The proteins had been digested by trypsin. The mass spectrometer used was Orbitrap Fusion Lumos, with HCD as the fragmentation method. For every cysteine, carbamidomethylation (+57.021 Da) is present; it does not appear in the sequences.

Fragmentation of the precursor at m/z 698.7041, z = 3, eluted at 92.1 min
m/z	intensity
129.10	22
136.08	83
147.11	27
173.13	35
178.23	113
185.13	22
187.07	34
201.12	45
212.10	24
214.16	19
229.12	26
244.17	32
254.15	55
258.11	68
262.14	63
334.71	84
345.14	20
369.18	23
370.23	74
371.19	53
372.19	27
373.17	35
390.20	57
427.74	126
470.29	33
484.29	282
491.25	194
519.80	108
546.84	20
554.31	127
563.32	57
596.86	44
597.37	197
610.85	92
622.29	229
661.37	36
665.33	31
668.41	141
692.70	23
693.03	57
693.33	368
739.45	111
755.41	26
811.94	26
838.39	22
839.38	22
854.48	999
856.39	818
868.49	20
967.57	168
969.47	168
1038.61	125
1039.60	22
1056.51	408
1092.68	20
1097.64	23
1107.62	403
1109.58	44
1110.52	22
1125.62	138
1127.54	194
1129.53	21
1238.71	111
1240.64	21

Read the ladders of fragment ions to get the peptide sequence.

Taking the precursor at m/z 698.7041 with its charge of 3+, we get a neutral mass of 2093.090 Da.

y series | from C-terminus | start H2O + H+ (19.018):
y1 147.11: +128.09 = K
y2 262.14: +115.03 = D
y3 390.20: +128.06 = Q
y4 491.25: +101.05 = T
y5 622.29: +131.04 = M
y6 693.33: +71.04 = A
y7 856.39: +163.06 = Y
y8 969.47: +113.08 = L/I
y9 1056.51: +87.04 = S
y10 1127.54: +71.03 = A
y11 1240.64: +113.10 = L/I
Gap between the last y ion and the whole peptide (MH+): 853.46 = a stretch that the mass alone does not identify

b series, reading in from the N-terminus, initial value a proton (1.007):
b(n) 484.29: +483.28 = a stretch that the mass alone does not identify
b(n) 597.37: +113.08 = L/I
b(n) 668.41: +71.04 = A
b(n) 739.45: +71.04 = A
b(n) 854.48: +115.03 = D
b(n) 967.57: +113.09 = L/I
b(n) 1038.61: +71.04 = A
b(n) 1125.62: +87.01 = S
b(n) 1238.71: +113.09 = L/I

That gives [483.28]LAADLASLYAMTQDK; these steps do not settle the rest. Read L as L or I.

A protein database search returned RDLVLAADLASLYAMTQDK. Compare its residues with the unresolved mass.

Gap 483.28 -> RDLV (483.281)
The whole peptide comes to 2093.083 Da, against 2093.090 measured.

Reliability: near certain
Peak identities:
| m/z | ion |
|---|---|
| 854.48 | b8 |
| 856.39 | y7 |
| 1056.51 | y9 |
| 1107.62 | b11-H2O |
| 693.33 | y6 |
| 484.29 | b4 |
| 622.29 | y5 |
| 597.37 | b5 |
| 1127.54 | y10 |
| 491.25 | y4 |
| 967.57 | b9 |
| 969.47 | y8 |
| 668.41 | b6 |
| 1125.62 | b11 |
| 554.31 | b11-H2O++ |
| 427.74 | b8++ |
| 1038.61 | b10 |
| 1238.71 | b12 |
| 739.45 | b7 |
| 519.80 | b10++ |
| 610.85 | b12-H2O++ |
| 334.71 | b6++ |
| 136.08 | Y immonium |
| 370.23 | b7++ |
| 258.11 | internal AAD |
| 262.14 | y2 |
| 563.32 | b11++ |
| 693.03 | precursor-NH3+++ |
| 390.20 | y3 |
| 371.19 | internal LAAD |
| 201.12 | internal SL |
| 173.13 | internal SL-CO |
| 373.17 | y3-NH3 |
| 187.07 | internal AD |
| 147.11 | y1 |
| 372.19 | y3-H2O |
| 229.12 | internal DL |
| 692.70 | precursor-H2O+++ |
| 1097.64 | a11 |
| 185.13 | internal LA |
| 839.38 | y7-NH3 |
| 129.10 | y1-H2O |
| 1110.52 | y10-NH3 |
| 838.39 | y7-H2O |
| 1240.64 | y11 |
| 345.14 | internal TQD |